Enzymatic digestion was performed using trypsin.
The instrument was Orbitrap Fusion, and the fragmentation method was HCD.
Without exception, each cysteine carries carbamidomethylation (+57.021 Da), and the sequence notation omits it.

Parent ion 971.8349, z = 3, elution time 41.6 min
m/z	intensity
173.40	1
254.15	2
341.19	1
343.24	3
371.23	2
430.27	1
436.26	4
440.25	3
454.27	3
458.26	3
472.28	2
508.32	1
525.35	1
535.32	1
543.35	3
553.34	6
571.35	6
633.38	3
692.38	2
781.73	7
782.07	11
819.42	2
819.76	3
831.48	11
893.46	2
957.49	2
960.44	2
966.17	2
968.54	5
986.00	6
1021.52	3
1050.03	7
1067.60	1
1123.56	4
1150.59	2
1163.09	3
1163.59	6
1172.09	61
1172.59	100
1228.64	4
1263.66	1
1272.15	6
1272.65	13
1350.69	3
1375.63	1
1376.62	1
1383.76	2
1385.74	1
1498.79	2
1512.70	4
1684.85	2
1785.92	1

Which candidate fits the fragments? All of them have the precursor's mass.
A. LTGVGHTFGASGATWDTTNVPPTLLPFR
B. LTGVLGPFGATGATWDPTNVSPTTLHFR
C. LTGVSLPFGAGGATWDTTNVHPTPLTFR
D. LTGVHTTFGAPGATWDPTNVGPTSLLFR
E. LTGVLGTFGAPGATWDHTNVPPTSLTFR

Choose C, LTGVSLPFGAGGATWDTTNVHPTPLTFR. Counting the matched b and y ions gives 2 for A, 3 for B, 21 for C, 2 for D and 2 for E.

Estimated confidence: 99%
Fragment matches: 254.15: b3-H2O | 343.24: a4 | 371.23: b4 | 430.27: a5 | 440.25: b5-H2O | 458.26: b5 | 543.35: a6 | 553.34: b6-H2O | 571.35: b6 | 633.38: y5 | 692.38: y12++ | 831.48: y7 | 893.46: y15++ | 957.49: y17++ | 966.17: precursor-NH3+++ | 968.54: y8 | 986.00: y18++ | 1021.52: y19++ | 1050.03: y20++ | 1067.60: y9 | 1123.56: y21++ | 1163.09: y22-H2O++ | 1163.59: y22-NH3++ | 1172.09: y22++ | 1172.59: y22++ isotope | 1228.64: y23++ | 1272.15: y24++ | 1272.65: y24++ isotope | 1383.76: y12 | 1498.79: y13 | 1684.85: y14 | 1785.92: y15